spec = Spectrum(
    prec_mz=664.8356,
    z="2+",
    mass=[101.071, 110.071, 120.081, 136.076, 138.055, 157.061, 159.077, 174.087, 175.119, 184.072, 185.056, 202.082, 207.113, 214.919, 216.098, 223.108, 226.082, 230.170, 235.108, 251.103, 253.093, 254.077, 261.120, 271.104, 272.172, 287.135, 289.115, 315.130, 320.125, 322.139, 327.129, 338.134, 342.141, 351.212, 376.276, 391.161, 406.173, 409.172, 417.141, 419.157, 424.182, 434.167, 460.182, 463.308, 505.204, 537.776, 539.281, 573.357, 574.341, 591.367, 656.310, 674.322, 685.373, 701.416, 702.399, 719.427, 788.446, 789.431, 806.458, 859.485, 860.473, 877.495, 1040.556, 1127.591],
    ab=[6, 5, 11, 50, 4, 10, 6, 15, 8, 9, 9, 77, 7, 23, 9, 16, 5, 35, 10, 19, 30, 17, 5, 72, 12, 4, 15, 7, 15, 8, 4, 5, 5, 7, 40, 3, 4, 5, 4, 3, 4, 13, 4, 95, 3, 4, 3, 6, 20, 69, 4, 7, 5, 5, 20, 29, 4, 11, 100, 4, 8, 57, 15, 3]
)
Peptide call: NSSYASQQSK(+229.16)
Reliability: secure
Modified residues: a TMT 6/10/11-plex tag on K10 | Chemical formula: C52[13C]4H90N15[15N]O21 | Theoretical neutral mass: 1327.6571 Da | Precursor mass error: -0.3 ppm | Protein's organism: Homo sapiens | Observed mass: 1327.657 Da
Identified fragments: 101.07 is imm. Q, 136.08 is imm. Y, 159.08 is AS internal, 174.09 is a2, 184.07 is b2-H2O, 185.06 is b2-NH3, 202.08 is b2, 207.11 is YA-CO internal, 216.10 is SQ internal, 223.11 is SY-CO internal, 230.17 is whole tag, 235.11 is YA internal, 251.10 is SY internal, 261.12 is a3, 271.10 is b3-H2O, 287.14 is ASQ internal, 289.12 is b3, 320.13 is SSY-H2O internal, 322.14 is SYA internal, 338.13 is SSY internal, 376.28 is y1, 409.17 is SSYA internal, 434.17 is b4-H2O, 463.31 is y2, 505.20 is b5-H2O, 573.36 is y3-H2O, 574.34 is y3-NH3, 591.37 is y3, 701.42 is y4-H2O, 702.40 is y4-NH3, 719.43 is y4, 788.45 is y5-H2O, 789.43 is y5-NH3, 806.46 is y5, 859.49 is y6-H2O, 860.47 is y6-NH3, 877.50 is y6, 1040.56 is y7, 1127.59 is y8

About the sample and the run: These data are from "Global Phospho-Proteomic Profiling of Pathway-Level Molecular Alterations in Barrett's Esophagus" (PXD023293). The sample was sourced from Homo sapiens. Sample conditions: material: esophageal biopsy; multiplexed: Barrett's esophagus, paired adjacent normal and non-Barrett's control biopsies. Digestion: trypsin. Instrument for these spectra: Q Exactive HF-X. Note that fragments of known charge are reported as if singly charged.